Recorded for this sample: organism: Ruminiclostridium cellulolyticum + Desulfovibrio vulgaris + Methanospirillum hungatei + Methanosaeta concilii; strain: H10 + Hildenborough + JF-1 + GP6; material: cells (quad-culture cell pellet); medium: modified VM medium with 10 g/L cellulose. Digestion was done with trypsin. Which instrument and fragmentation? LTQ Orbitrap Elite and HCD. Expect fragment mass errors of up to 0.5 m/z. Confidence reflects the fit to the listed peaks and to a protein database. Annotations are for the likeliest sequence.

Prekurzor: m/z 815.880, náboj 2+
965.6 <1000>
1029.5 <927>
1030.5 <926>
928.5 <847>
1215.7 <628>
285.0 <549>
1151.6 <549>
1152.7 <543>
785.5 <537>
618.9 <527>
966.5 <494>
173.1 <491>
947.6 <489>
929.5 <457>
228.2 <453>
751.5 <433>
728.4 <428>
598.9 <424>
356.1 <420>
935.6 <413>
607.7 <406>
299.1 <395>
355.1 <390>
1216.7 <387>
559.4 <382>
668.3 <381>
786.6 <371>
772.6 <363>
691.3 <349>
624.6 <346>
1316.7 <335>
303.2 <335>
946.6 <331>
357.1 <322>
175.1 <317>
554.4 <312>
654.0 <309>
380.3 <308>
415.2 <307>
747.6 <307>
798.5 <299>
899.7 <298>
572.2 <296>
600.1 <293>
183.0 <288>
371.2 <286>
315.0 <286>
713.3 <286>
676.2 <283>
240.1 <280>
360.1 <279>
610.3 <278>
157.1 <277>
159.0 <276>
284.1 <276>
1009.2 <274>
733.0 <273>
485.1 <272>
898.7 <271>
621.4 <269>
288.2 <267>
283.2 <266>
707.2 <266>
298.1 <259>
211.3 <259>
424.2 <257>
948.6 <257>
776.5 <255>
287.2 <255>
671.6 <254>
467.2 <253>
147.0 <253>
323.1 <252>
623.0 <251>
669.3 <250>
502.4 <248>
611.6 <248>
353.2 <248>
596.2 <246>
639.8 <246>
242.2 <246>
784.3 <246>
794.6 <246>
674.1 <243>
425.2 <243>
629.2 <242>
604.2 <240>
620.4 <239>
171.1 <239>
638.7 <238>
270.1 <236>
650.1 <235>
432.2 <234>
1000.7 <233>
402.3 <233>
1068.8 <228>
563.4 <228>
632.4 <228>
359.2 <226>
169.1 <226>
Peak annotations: 175.1 y1, 467.2 y3, 554.4 y4, 668.3 y5, 928.5 y7, 1029.5 y8, 1215.7 y9, 1316.7 y10, 228.2 b3, 315.0 b4, 287.2 a4 or y2-NH3, 798.5 b8-H2O or y6-NH3, 159.0 immonium W, 929.5 y7 13C, 1216.7 y9 13C
Match: GGISTWTLM[Oxidation]NSYER 90%
Modifications: oxidation on M9
Chemical formula: C70H107N19O24S
Calculated monoisotopic mass: 1629.7457 Da
Matched intensity: 19%
Bonds covered: 9 of 13
Source protein: Endoglucanase (Ccel_2392, B8I5I9)
Location: 388-401